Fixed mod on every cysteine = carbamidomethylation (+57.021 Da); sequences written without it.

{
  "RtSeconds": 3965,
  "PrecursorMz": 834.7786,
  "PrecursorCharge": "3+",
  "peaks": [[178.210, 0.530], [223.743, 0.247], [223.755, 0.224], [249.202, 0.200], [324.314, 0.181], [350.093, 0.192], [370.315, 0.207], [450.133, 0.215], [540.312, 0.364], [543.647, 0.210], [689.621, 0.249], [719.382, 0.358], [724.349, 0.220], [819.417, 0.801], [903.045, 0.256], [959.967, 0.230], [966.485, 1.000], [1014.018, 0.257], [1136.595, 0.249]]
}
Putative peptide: ALGAAGVLEVGNSVQAVFGTNSEALK
Chance of being right: 60%
Observed mass: 2501.314 Da
Identified fragments: 819.417 (y8), 966.485 (y9), 1136.595 (y11), 540.312 (b7)

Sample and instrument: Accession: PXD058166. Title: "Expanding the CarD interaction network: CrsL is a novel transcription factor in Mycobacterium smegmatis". Organism(s): Mycolicibacterium smegmatis. Sample details: material: cells; genotype: CarD-FLAG; treatment: anhydrotetracycline induction; dose: 1 ng/mL anhydrotetracycline; time: stationary phase (24 h); medium: Middlebrook 7H9 with 0.2% glycerol and 0.05% Tween 80; extract: anti-FLAG immunoprecipitation eluate. Protein cleavage by trypsin. Instrument and fragmentation method: Orbitrap Fusion Lumos, HCD.